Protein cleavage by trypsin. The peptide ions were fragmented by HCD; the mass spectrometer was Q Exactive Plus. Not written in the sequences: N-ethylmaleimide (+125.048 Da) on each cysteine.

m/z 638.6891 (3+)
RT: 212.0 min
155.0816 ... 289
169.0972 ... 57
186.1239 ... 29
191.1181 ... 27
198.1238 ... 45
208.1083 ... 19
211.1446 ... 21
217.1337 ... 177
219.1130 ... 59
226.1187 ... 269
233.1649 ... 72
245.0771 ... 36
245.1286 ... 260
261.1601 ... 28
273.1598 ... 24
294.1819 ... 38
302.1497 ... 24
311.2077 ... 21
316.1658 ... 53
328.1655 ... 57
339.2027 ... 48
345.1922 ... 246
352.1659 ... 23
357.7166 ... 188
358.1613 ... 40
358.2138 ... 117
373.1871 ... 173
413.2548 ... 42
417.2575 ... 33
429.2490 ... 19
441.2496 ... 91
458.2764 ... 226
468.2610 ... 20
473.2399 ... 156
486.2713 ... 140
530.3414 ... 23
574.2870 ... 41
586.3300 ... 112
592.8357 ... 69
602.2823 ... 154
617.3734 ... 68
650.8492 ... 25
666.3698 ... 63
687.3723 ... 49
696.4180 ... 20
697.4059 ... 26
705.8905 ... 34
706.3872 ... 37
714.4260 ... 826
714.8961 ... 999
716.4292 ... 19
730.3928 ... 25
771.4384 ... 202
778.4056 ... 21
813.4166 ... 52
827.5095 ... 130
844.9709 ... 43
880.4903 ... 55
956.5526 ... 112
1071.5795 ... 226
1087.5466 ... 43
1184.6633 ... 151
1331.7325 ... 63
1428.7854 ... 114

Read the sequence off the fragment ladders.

Precursor record: m/z 638.6891 | charge 3+ | neutral mass 1913.045 Da.

The y series goes from the C-terminus, and its starting value is water plus a proton (19.018):
y ion 417.2575: +398.2397 = a stretch of undetermined residues
y ion 530.3414: +113.0839 = L/I
y ion 617.3734: +87.0320 = S
y ion 714.4260: +97.0526 = P
y ion 827.5095: +113.0835 = L/I
y ion 956.5526: +129.0431 = E
y ion 1071.5795: +115.0269 = D
y ion 1184.6633: +113.0838 = L/I
y ion 1331.7325: +147.0692 = F
y ion 1428.7854: +97.0529 = P
Between the last y ion and the whole peptide (MH+): 485.27 = a stretch of undetermined residues

Take a proton (1.007) as the start and read the b series from the N-terminus:
b2 155.0816: +154.0743 = a mass that would fit G + P
b3 226.1187: +71.0371 = A
b4 373.1871: +147.0684 = F
b5 486.2713: +113.0842 = L/I
b7 730.3928: +244.1215 = a mass that would fit F + P, or L/I + M
b ion 1087.5466: +357.1538 = a stretch of undetermined residues

Combined: [154.0743]AFLPFLDELPSL[398.2397]. These steps give only the mass of each gap. Leu and Ile weigh the same, so both are written L.

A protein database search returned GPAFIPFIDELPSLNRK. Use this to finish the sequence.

154.0743 = GP (calculated 154.074)
398.2397 = NRK (calculated 398.239)
Calculated mass 1913.041 Da; observed 1913.045 Da.

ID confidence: 99%
Labelled peaks: y12^2 at 714.8961, y6 at 714.4260, b2 at 155.0816, b3 at 226.1187, internal PF at 245.1286, a4 at 345.1922, y9 at 1071.5795, a5 at 458.2764, y13^2 at 771.4384, y6^2 at 357.7166, internal PF-28 at 217.1337, b4 at 373.1871, internal PFID at 473.2399, internal PFIDE at 602.2823, y10 at 1184.6633, b5 at 486.2713, y7 at 827.5095, internal FIP at 358.2138, y12 at 1428.7854, y8 at 956.5526, internal FI-28 at 233.1649, y10^2 at 592.8357, y5 at 617.3734, y11^2 at 666.3698, y11 at 1331.7325, internal AF at 219.1130, internal PA at 169.0972, y15^2 at 880.4903, internal PAF at 316.1658, a3 at 198.1238, y14^2 at 844.9709, b10 at 1087.5466, internal IDE at 358.1613, y12-17^2 at 706.3872, internal DE at 245.0771, y12-18^2 at 705.8905, y3 at 417.2575, internal FI at 261.1601, internal AF-28 at 191.1181, y6-17 at 697.4059, b7 at 730.3928, y4 at 530.3414, internal IP at 211.1446, b5-18 at 468.2610, y6-18 at 696.4180, internal PAFI at 429.2490, b3-18 at 208.1083